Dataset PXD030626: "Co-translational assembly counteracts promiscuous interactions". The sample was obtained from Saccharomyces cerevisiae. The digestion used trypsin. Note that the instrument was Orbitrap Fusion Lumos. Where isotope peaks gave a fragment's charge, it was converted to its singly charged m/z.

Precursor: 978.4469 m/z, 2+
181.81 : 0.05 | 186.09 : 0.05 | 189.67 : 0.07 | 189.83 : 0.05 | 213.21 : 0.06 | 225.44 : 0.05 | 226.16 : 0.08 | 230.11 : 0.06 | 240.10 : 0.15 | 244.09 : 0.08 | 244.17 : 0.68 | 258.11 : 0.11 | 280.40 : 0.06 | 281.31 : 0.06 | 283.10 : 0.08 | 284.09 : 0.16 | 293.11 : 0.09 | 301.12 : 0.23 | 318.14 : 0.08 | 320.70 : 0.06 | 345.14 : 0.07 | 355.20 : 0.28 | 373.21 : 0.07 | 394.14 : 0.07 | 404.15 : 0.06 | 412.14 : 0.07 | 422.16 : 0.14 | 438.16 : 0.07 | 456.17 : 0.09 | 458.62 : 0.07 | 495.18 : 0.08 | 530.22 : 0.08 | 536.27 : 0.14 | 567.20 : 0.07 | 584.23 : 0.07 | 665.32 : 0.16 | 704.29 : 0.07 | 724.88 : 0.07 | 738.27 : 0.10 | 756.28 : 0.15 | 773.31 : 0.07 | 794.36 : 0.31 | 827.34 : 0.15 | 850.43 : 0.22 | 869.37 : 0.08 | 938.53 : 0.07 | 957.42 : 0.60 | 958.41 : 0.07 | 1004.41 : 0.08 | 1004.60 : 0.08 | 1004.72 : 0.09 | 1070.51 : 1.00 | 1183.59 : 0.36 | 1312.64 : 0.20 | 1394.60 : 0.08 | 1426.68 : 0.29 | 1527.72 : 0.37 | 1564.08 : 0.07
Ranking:
1. GNEQTNEILYEEYEPK: high
PTMs: none
Elemental formula: C85H126N20O33
Precursor error: -0.2 ppm
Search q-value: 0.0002
Taxon: Saccharomyces cerevisiae
Residues the ladder does not order: G1-E3, P15-K16
Fragment matches: 244.17 [y2], 373.21 [y3], 536.27 [y4], 665.32 [y5], 794.36 [y6], 957.42 [y7], 1070.51 [y8], 1183.59 [y9], 1312.64 [y10], 1426.68 [y11], 1527.72 [y12], 301.12 [b3], 530.22 [b5], 773.31 [b7], 226.16 [y2-18], 355.20 [y3-18], 283.10 [b3-18], 284.09 [b3-17], 412.14 [b4-17], 756.28 [b7-17], 869.37 [b8-17], 230.11 [internal QT], 240.10 [internal EQ-18], 244.09 [internal NE], 258.11 [internal EQ], 293.11 [internal YE], 345.14 [internal TNE], 404.15 [internal YEE-18], 422.16 [internal YEE]